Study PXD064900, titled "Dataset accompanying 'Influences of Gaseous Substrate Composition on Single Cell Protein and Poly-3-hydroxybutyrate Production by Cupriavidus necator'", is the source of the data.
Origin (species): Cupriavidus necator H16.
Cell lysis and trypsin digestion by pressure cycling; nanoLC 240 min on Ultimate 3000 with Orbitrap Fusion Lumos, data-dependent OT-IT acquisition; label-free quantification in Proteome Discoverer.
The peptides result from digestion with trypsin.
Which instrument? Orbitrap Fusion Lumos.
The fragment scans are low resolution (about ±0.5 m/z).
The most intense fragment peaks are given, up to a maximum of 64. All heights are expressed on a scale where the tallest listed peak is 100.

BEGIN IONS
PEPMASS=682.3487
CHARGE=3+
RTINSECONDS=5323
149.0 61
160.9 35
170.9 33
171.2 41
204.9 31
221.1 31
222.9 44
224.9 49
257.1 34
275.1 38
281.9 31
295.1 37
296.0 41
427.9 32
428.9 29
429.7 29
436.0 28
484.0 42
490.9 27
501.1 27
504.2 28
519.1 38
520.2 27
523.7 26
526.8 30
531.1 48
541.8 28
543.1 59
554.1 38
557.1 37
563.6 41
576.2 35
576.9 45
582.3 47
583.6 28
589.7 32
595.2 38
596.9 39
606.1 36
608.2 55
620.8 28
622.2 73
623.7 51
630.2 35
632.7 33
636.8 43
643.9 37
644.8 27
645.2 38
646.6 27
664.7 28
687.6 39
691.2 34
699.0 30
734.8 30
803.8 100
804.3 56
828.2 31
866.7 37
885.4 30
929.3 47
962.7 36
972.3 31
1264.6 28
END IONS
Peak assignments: 275.1 [y2 +KK] | 691.2 [y6] | 804.3 [y7 +L] | 1264.6 [y11] | 632.7 [y11++] | 803.8 [y14++ +LTQ] | 885.4 [y15++ +Y] | 929.3 [y16++ +S] | 972.3 [y17++ +S] | 734.8 [b13++] | 257.1 [y2-H2O] | 160.9 [a2]
Leading candidate: TSSYLTQQFNALNNSTKK [99%]
PTMs: none; Explained intensity: 20%; Precursor neutral mass: 2044.024 Da; Residues whose order the peaks leave open: L5-Q7, Q8-A11, N14-T16